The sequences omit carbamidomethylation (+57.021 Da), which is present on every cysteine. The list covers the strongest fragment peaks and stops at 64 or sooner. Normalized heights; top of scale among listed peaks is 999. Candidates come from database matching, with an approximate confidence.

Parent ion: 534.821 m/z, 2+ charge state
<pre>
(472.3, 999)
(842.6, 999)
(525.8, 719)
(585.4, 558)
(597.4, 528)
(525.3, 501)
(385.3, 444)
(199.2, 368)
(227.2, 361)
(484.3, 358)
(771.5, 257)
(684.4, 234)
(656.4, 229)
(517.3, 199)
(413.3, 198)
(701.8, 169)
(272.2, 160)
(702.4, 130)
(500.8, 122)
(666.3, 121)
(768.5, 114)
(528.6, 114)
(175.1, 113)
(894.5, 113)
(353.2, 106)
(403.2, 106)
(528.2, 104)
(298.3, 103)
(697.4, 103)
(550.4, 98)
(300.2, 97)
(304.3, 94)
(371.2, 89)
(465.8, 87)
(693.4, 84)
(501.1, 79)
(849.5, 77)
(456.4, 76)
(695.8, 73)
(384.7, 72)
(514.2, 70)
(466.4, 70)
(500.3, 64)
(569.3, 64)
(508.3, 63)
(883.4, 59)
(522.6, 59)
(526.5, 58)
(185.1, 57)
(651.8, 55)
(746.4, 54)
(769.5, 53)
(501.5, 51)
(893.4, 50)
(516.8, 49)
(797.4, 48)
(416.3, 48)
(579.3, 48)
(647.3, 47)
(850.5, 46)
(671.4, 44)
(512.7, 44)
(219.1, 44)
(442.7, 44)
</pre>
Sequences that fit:
#1 LLADLATVPR	firm
Mods: none | Chemical formula: C48H85N13O14 | From protein: Uncharacterized protein (AB1Y20_016082, A0AB34JYJ4) | Position in protein: 275-284 | Neutral mass: 1067.627 Da | Order taken from the database: L5-A6
Ion assignments: [(175.1, "y1"), (199.2, "a2"), (227.2, "b2"), (272.2, "y2"), (298.3, "b3"), (353.2, "y3-H2O"), (371.2, "y3"), (385.3, "a4"), (413.3, "b4"), (472.3, "y4"), (508.3, "b5-H2O"), (525.8, "precursor-H2O++"), (579.3, "b6-H2O"), (597.4, "b6"), (656.4, "y6"), (771.5, "y7"), (797.4, "b8"), (842.6, "y8"), (894.5, "b9")]

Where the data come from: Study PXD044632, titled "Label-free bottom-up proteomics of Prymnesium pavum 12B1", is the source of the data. Organism(s): Prymnesium parvum. Digestion protease: trypsin. Spectra from Orbitrap Fusion, fragmentation method CID. MS2 resolution: low (0.5 m/z tolerance).